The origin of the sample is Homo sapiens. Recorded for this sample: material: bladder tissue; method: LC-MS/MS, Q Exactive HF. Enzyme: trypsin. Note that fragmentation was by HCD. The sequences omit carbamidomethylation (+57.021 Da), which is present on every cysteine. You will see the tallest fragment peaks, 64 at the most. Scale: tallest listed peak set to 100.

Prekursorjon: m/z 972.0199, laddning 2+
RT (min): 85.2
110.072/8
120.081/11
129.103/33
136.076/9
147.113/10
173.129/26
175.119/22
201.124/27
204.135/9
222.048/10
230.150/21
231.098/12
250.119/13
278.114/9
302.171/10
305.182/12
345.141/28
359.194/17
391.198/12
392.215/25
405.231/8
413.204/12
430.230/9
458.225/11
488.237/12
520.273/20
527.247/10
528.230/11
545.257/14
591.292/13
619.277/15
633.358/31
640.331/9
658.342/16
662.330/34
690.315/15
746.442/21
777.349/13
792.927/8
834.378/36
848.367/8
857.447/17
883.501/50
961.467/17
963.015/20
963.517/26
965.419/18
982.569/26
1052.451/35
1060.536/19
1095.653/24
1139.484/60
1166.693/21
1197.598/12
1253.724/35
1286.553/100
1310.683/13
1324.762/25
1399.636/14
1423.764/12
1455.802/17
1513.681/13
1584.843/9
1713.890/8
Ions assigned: y_1 (147.113); y_2 (204.135); y_3 (305.182); y_4 (392.215); y_5 (520.273); y_6 (633.358); y_7 (746.442); y_8 (883.501); y_9 (982.569); y_10 (1095.653); y_11 (1166.693); y_12 (1253.724); y_13 (1324.762); y_14 (1455.802); y_15 (1584.843); y_15++ (792.927); y_16 (1713.890); y_16++ (857.447); b_2 (230.150); b_3 (359.194); b_4 (488.237); b_5 (619.277); b_6 (690.315); b_7 (777.349); b_9 (961.467); b_10 (1060.536); b_11 (1197.598); b_12 (1310.683); b_13 (1423.764); y_1-H2O (129.103); precursor-H2O++ (963.015); int. LQST (430.230); immonium H (110.072); precursor-H2O++ M+1 (963.517)
Possible peptides:
1. TKEEMASALVHILQSTGK (prob. 99%)
Chemical formula: C83H143N23O28S; Precursor mass error: +3.0 ppm; Explained intensity: 51%; Backbone bonds with an ion: 16 of 17; Residues whose order the peaks leave open: T1-K2